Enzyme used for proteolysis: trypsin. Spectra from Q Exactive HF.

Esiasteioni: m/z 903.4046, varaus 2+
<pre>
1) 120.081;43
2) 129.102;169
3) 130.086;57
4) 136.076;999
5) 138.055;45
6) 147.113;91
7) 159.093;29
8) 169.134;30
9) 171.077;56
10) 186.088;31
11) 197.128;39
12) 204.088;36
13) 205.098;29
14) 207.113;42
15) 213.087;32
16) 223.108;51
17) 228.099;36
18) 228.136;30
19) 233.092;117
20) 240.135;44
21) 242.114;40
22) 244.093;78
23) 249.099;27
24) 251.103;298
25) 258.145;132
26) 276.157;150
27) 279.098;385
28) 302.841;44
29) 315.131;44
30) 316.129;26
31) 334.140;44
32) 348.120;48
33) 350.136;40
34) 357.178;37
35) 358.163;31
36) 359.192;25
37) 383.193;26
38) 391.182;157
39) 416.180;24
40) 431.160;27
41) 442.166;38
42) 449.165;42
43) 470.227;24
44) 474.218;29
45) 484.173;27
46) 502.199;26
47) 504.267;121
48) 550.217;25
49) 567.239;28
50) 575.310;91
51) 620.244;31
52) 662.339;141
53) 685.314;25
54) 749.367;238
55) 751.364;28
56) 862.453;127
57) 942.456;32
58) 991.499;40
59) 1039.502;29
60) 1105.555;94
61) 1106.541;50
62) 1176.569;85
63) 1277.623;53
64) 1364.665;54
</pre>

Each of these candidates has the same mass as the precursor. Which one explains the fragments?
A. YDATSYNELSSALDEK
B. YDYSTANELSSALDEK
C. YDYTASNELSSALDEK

Option: B; peptide: YDYSTANELSSALDEK. b and y ions that find a matching peak: 12 for A, 15 for B and 13 for C.

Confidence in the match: near certain, 99%
Peak labels: y1-H2O = 129.102 | y1-NH3 = 130.086 | Imm-Y = 136.076 | y1 = 147.113 | AN internal = 186.088 | NE internal = 244.093 | a2 = 251.103 | y2-H2O = 258.145 | y2 = 276.157 | b2 = 279.098 | ANE internal = 315.131 | NEL internal = 357.178 | LDE internal = 358.163 | LSSA internal = 359.192 | y3 = 391.182 | TANE internal = 416.180 | b3 = 442.166 | y4 = 504.267 | y5 = 575.310 | y6 = 662.339 | y7 = 749.367 | y8 = 862.453 | y9 = 991.499 | y10 = 1105.555 | y11 = 1176.569 | y12 = 1277.623 | y13 = 1364.665